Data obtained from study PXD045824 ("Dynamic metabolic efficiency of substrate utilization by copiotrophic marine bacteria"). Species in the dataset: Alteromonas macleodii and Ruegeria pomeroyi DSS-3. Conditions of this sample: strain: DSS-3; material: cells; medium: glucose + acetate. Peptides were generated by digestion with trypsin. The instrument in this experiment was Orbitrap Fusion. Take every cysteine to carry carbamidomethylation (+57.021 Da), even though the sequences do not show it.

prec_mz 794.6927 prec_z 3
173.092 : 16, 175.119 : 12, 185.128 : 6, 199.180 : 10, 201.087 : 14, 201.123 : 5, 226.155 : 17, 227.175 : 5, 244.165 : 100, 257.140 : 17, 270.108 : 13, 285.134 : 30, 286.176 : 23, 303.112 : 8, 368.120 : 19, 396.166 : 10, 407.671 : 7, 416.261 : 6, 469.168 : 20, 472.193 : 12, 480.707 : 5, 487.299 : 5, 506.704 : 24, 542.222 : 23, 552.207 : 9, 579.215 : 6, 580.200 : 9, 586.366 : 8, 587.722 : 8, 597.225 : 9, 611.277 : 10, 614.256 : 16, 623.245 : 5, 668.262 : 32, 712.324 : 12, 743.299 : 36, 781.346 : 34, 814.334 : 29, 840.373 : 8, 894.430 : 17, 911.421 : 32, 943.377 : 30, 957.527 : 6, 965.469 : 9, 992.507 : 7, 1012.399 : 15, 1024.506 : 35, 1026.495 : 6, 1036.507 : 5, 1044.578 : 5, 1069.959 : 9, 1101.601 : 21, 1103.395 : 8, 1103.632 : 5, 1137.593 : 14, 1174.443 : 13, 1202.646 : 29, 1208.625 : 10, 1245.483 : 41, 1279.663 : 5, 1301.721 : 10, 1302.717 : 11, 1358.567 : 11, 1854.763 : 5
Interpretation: HFEEAEAECAAILAQTHDDPK
How sure: firm
Mods: only the fixed ones | Monoisotopic mass: 2381.0594 Da | Intensity explained: 60% | Backbone bonds with an ion: 13 of 20 | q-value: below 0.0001 | Source protein: Glycine--tRNA ligase alpha subunit (glyQ, Q5LTQ8) | Residues: 226-246 | Residues the ladder does not order: H1-F2, E3-A5, A14-Q15, H17-D19, P20-K21
Ion assignments:
y2 244.165
y5 611.277
y6 712.324
y8 911.421
y9 1024.506
y10 1137.593
y11 1208.625
y12 1279.663
b2 285.134
b5 614.256
b6 743.299
b7 814.334
b7^2 407.671
b8 943.377
b8^2 472.193
b9^2 552.207
b10 1174.443
b10^2 587.722
b11 1245.483
b11^2 623.245
b12 1358.567
b19^2 1069.959
y2-H2O 226.155
b3-H2O 396.166
a2 257.140
AI internal 185.128
IL-CO internal 199.180
EA internal 201.087
IL internal 227.175
CAA internal 303.112
HDD internal 368.120
THDD internal 469.168
Probably mixed in: TAIVTGSNSGIGLGIAR/2 at m/z 793.95, with b2 173.092, y1 175.119, b3 286.176, y4 416.261, y6 586.366, y11 1044.578, y12 1101.601, y13 1202.646, y14 1301.721